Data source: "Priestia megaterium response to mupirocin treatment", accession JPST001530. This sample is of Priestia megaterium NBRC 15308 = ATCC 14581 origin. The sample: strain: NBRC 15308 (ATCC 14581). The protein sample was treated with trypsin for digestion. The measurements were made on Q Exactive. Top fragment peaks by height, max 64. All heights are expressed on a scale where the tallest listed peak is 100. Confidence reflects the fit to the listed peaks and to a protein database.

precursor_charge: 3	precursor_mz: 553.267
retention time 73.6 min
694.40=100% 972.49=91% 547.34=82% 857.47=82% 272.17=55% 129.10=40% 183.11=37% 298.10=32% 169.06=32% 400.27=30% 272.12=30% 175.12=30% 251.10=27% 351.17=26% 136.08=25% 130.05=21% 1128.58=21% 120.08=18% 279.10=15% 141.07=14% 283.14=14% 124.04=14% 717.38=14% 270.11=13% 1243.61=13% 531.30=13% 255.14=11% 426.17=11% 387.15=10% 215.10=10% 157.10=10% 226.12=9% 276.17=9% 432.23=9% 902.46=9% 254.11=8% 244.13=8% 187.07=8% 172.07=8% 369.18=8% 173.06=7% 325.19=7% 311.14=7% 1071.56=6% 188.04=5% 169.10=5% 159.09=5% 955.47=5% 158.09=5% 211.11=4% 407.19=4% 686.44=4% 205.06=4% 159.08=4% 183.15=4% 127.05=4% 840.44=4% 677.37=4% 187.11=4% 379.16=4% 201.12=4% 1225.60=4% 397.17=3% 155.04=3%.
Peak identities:
| m/z | ion |
|---|---|
| 120.08 | immonium F |
| 129.10 | internal GV-CO |
| 136.08 | immonium Y |
| 157.10 | internal GV |
| 158.09 | y1-NH3 |
| 159.08 | a2 |
| 169.06 | b2-H2O |
| 173.06 | internal DG |
| 175.12 | y1 |
| 187.07 | b2 |
| 187.11 | internal VD-CO |
| 215.10 | internal VD |
| 251.10 | internal DY-CO |
| 255.14 | y2-NH3 |
| 272.12 | internal VDG |
| 272.17 | y2 |
| 276.17 | internal FK |
| 279.10 | internal DY |
| 283.14 | internal YF-CO |
| 298.10 | b3-H2O |
| 311.14 | internal YF |
| 387.15 | internal DGVD |
| 397.17 | b4-H2O |
| 400.27 | y3 |
| 426.17 | internal DYF |
| 547.34 | y4 |
| 677.37 | y5-NH3 |
| 694.40 | y5 |
| 840.44 | y6-NH3 |
| 857.47 | y6 |
| 955.47 | y7-NH3 |
| 972.49 | y7 |
| 1071.56 | y8 |
| 1128.58 | y9 |
| 1225.60 | y10-H2O |
| 1243.61 | y10 |
Best hit: EGEVDGVDYFFKPR
Match probability: 0.99
Other possibilities: none found
PTMs: none
Molecular formula: C76H108N18O24
Theoretical neutral mass: 1656.7784 Da
Protein: Guanylate kinase (gmk, A0A0B6ANN0)
Residues: 46-59
Measured neutral mass: 1656.779 Da
Order not shown by the fragments: E1-G2, E3-V4